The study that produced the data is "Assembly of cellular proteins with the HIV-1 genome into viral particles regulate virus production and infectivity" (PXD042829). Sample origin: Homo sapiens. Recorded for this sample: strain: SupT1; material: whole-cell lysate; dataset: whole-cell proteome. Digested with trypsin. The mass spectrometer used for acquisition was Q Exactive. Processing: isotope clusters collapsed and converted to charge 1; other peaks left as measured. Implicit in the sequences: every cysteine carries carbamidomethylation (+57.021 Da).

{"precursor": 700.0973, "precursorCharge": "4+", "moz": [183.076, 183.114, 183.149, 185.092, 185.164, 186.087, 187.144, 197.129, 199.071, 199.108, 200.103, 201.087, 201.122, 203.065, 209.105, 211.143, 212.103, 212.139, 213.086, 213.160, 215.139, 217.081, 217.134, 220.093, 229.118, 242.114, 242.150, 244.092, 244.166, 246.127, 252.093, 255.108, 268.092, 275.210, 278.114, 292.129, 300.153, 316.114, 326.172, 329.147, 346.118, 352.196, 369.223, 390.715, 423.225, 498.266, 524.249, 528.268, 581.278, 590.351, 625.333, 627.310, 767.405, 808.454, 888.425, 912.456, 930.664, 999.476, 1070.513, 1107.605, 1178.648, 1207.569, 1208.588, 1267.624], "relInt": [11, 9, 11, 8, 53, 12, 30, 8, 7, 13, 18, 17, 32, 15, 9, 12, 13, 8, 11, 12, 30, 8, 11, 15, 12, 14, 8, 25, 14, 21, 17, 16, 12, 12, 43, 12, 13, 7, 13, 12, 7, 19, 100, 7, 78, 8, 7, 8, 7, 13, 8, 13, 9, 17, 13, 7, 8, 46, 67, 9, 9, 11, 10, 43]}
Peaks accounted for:
a2: 185.164
b2: 213.160
internal-EDA: 316.114
internal-PID: 326.172
internal-QAE: 329.147
y3-NH3: 352.196
y3: 369.223
internal-PPID: 423.225
y4: 498.266
b5: 528.268
y5: 627.310
y9: 999.476
y10: 1070.513
y11: 1207.569
Best match: IVEDAPPIDLQAEAQHASGEVEEPPR
Reliability: strong
Mods: none
Elemental formula: C120H189N33O44
Calculated monoisotopic mass: 2796.3566 Da
Cleavages seen: 8 of 25
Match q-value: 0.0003
Protein match: DNA-directed RNA polymerase II subunit RPB2 (POLR2B, P30876)
Location: 58-83
Organism: Homo sapiens